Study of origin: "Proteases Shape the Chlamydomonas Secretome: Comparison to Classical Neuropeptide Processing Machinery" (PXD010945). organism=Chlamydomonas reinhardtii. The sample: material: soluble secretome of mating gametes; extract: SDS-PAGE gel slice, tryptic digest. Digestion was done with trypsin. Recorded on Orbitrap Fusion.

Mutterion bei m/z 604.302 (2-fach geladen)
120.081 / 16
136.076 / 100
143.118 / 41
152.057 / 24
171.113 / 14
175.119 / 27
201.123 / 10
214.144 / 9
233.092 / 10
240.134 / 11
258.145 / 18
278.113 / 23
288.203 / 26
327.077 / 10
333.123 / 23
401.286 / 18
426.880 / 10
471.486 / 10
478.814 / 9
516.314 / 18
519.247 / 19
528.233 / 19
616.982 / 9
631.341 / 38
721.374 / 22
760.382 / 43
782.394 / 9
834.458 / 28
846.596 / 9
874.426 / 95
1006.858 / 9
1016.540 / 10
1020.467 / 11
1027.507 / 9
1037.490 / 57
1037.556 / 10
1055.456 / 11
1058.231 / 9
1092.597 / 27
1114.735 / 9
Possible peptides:
1) GLYNEDDILR (near certain)
Molecular formula: C52H82N14O19 | Calculated monoisotopic mass: 1206.5881 Da | Matched intensity: 60% | Backbone bonds with an ion: 8 of 9 | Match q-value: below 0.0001 | Source protein: Eukaryotic translation initiation factor 3 subunit E (CHLRE_12g498100v5, A8JGK5) | Location: 32-41 | Species: Chlamydomonas reinhardtii | Neutral mass: 1206.589 Da | Order not fixed by the main ion series: G1-L2
Peak annotations: imm(Y) (136.076), y7 (874.426), y8 (1037.490), y6 (760.382), a2 (143.118), y5 (631.341), y1 (175.119), y2 (288.203), int(YN) (278.113), y8++ (519.247), y3 (401.286), y4 (516.314), b2 (171.113), y8-NH3 (1020.467)